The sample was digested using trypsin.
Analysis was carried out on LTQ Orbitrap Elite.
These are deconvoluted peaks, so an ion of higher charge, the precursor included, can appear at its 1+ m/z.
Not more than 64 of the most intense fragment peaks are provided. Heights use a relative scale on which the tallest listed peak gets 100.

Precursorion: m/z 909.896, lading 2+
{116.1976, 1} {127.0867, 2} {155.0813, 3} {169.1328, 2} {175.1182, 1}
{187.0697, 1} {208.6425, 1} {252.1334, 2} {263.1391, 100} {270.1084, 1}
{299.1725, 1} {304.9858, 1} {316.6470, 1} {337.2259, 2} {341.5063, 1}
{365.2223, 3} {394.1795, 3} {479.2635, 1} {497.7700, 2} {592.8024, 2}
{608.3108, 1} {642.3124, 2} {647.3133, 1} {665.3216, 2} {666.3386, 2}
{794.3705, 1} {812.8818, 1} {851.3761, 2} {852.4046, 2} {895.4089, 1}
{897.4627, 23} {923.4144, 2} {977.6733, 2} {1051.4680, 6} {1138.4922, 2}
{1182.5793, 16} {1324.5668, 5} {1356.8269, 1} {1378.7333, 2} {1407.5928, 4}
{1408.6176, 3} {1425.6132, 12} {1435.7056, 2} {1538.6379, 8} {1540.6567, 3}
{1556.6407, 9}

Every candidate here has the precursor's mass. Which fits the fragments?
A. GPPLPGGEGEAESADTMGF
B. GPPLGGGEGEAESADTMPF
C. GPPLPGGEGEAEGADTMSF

B. b and y ions with a match: 3 for A, 13 for B and 3 for C.

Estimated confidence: 0.99
Ions assigned: {"263.1391": "y2", "394.1795": "y3", "155.0813": "b2", "252.1334": "b3", "365.2223": "b4", "479.2635": "b6", "665.3216": "b8", "851.3761": "b10", "1051.4680": "b12", "1138.4922": "b13", "1324.5668": "b15", "1425.6132": "b16", "1556.6407": "b17", "647.3133": "b8-H2O", "1407.5928": "b16-H2O", "1538.6379": "b17-H2O", "127.0867": "a2", "337.2259": "a4", "187.0697": "GE internal"}